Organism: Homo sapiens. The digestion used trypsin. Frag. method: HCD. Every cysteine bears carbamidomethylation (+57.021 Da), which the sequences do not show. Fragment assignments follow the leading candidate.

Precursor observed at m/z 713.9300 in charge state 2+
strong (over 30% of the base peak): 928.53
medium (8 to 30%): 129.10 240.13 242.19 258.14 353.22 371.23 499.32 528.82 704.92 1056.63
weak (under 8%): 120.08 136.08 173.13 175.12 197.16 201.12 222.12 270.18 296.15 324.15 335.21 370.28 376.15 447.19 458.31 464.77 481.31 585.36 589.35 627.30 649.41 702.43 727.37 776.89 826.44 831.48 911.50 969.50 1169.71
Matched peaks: 175.12 y1, 240.13 b2-H2O, 242.19 int KL, 258.14 b2, 353.22 b3-H2O, 370.28 int KLK, 371.23 b3, 458.31 y4, 464.77 y8 2+, 481.31 b4-H2O, 499.32 b4, 528.82 y9 2+, 585.36 y10 2+, 589.35 y5, 649.41 y11 2+, 702.43 y6, 704.92 p-H2O 2+, 831.48 y7, 911.50 y8-NH3, 928.53 y8, 1056.63 y9, 1169.71 y10
Potential peptides:
1) EKLKPELMGLIR - 0.99
Formula: C64H115N17O17S
Monoisotopic mass: 1425.8378 Da
Protein: Engulfment and cell motility protein 3 (ELMO3, Q96BJ8)
Taxon: Homo sapiens
Residues the ladder does not order: G9-I11